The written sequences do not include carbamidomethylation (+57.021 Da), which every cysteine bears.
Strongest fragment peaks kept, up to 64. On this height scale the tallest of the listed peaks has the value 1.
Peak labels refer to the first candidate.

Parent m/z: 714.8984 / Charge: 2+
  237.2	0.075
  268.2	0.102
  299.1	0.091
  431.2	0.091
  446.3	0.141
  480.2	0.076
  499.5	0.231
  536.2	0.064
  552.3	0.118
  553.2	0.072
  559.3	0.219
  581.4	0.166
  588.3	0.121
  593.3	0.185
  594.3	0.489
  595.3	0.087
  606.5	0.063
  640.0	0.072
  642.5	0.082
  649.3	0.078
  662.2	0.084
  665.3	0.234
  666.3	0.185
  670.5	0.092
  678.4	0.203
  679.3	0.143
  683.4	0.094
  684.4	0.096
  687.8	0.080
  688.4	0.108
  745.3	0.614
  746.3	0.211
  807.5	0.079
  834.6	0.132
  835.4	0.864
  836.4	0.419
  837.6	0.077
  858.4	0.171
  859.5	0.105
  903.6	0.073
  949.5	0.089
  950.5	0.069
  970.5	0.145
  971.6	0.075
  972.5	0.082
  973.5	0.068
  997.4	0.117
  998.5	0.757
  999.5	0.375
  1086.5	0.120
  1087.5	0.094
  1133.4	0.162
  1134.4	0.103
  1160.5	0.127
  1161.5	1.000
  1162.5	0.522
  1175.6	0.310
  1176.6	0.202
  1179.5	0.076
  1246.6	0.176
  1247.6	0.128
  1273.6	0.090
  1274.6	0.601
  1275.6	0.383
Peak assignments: 237.2 [b2-NH3] | 268.2 [y2] | 431.2 [y3] | 480.2 [b4] | 581.4 [b9++] | 588.3 [y9++] | 593.3 [b5] | 594.3 [y4] | 595.3 [y4 isotope] | 688.4 [b6-H2O] | 807.5 [a7] | 835.4 [b7] | 836.4 [y6] | 837.6 [y6 isotope] | 949.5 [y7] | 950.5 [y7 isotope] | 998.5 [b8] | 999.5 [b8 isotope] | 1161.5 [b9] | 1162.5 [b9 isotope] | 1175.6 [y9] | 1176.6 [y9 isotope] | 1246.6 [a10] | 1274.6 [b10] | 1275.6 [b10 isotope]
Interpretation: SR[+10.0083]PELLEYYIK[+8.0142]
Estimated probability: 99%
Other contenders: none in contention
Modified residues: a heavy SILAC label on R2 and a heavy SILAC label on K11
Mass error: +3.0 ppm
Intensity explained: 59%
Protein's organism: Homo sapiens
Neutral mass: 1427.782 Da

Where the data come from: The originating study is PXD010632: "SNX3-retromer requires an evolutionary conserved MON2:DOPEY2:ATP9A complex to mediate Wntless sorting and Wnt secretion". The sample analysed here came from Homo sapiens. The sample: strain: RPE-1; material: cell lysate; extract: GFP nanotrap immunoprecipitation; silac channels: GFP (light), GFP-SNX3 (medium), GFP-SNX12 (heavy). Digestion was done with trypsin. Instrument and fragmentation method: LTQ Orbitrap Velos, CID. Fragment masses are of low resolution, good to about 0.5 m/z.